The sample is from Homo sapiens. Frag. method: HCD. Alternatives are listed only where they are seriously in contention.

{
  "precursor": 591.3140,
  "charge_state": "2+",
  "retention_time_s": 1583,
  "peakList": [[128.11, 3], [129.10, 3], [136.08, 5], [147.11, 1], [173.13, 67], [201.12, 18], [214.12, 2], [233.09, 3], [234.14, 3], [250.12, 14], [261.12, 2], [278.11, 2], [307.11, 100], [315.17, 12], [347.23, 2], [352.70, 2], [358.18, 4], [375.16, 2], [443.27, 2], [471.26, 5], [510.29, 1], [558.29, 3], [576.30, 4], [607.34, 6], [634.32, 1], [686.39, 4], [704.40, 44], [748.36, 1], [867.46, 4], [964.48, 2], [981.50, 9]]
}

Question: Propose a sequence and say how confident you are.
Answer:
#1 TVNYPPYISK, 0.99

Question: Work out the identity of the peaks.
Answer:
129.10  y1-18
136.08  immonium Y
147.11  y1
173.13  a2
201.12  b2
214.12  int(VN)
234.14  y2
250.12  int(NY-28)
261.12  int(YP)
278.11  int(NY)
315.17  b3
347.23  y3
352.70  y6^2
358.18  int(YPP)
375.16  int(NYP)
471.26  int(PPYI)
510.29  y4
558.29  int(PPYIS)
607.34  y5
686.39  y6-18
704.40  y6
867.46  y7
964.48  y8-17
981.50  y8

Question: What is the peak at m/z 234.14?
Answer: The peak at m/z 234.14 is y2: the last 2 residues (SK), charge 1+.

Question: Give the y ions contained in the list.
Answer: y1, y2, y3, y4, y5, y6, y7 and y8.

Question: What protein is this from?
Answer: Opioid-binding protein/cell adhesion molecule (OPCML, Q14982), residues 219 to 228.

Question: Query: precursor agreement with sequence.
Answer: Theory gives m/z 591.3137; the error is then +0.5 ppm.